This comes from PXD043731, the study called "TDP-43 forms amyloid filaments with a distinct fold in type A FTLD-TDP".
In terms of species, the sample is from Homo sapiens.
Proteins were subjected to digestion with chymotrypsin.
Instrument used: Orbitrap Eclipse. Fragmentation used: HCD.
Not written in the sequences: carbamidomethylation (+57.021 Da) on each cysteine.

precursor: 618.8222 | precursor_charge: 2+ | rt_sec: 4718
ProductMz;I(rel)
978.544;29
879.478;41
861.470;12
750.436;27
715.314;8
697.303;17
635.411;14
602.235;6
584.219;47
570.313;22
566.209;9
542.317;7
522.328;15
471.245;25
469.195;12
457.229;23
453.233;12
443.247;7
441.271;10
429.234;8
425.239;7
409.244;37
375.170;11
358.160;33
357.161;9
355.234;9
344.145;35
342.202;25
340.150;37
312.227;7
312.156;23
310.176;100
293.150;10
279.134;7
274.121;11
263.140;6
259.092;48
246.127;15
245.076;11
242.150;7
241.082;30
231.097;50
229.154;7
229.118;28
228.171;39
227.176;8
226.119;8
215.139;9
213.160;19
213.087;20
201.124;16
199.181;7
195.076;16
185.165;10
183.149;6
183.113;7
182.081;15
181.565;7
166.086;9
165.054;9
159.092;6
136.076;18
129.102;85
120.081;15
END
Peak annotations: {"182.08": "y1 +Y", "310.18": "y2 +K", "409.24": "y3 +V", "522.33": "y4 +I", "635.41": "y5 +L", "750.44": "y6 +D", "879.48": "y7 +E", "978.54": "y8 +V", "259.09": "b2 +EE", "358.16": "b3 +V", "602.24": "b5 +ED", "715.31": "b6 +L", "293.15": "y2-NH3", "861.47": "y7-H2O", "241.08": "b2-H2O", "340.15": "b3-H2O", "469.20": "b4-H2O", "584.22": "b5-H2O", "697.30": "b6-H2O", "231.10": "a2", "185.17": "int IV-CO", "199.18": "int LI-CO", "201.12": "int EV-CO", "213.16": "int IV", "227.18": "int LI", "228.17": "int VK", "229.12": "int EV", "245.08": "int ED", "342.20": "int DLI", "344.15": "int VED", "441.27": "int DLIV", "457.23": "int VEDL", "471.25": "int EDLI", "136.08": "imm Y"}
Best candidate: EEVEDLIVKY
Confidence: 0.99
Molecular formula: C56H89N11O20
Monoisotopic mass: 1235.6285 Da
Mass error: +1.1 ppm
Bond coverage: 8 of 9
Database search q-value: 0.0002
Protein: 4-aminobutyrate aminotransferase, mitochondrial (ABAT, P80404)